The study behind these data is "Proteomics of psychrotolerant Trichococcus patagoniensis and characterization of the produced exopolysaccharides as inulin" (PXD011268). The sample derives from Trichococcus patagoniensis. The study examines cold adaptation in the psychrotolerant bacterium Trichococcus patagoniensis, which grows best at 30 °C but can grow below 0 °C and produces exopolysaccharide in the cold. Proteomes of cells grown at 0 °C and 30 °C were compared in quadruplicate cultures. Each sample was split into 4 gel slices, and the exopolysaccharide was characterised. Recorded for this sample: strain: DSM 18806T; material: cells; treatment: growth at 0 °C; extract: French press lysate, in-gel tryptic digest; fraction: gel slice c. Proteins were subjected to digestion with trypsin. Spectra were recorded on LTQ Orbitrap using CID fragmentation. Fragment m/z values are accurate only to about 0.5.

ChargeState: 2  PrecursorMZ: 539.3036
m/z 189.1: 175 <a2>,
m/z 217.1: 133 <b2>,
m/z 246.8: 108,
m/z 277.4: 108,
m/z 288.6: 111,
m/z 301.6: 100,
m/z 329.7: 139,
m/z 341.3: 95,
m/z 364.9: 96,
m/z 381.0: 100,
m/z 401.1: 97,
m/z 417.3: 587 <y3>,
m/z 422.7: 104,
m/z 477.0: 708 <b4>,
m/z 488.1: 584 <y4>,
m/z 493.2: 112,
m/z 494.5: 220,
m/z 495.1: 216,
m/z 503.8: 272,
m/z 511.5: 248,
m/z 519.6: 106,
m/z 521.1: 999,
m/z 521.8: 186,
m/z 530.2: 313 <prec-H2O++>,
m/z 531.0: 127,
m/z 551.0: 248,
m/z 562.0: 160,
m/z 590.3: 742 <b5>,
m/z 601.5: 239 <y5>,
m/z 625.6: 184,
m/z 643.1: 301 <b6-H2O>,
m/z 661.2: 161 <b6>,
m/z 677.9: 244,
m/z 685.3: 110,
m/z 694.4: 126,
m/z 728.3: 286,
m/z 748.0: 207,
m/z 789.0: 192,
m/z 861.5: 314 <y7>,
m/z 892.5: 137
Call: SELFLAELR (firm, 99%)
Mods: none
Error: +5.6 ppm
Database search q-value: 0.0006
Protein: LacI family transcriptional regulator (C8U37_12915, A0A2T5I961)
Protein's organism: Trichococcus patagoniensis
Neutral mass: 1076.593 Da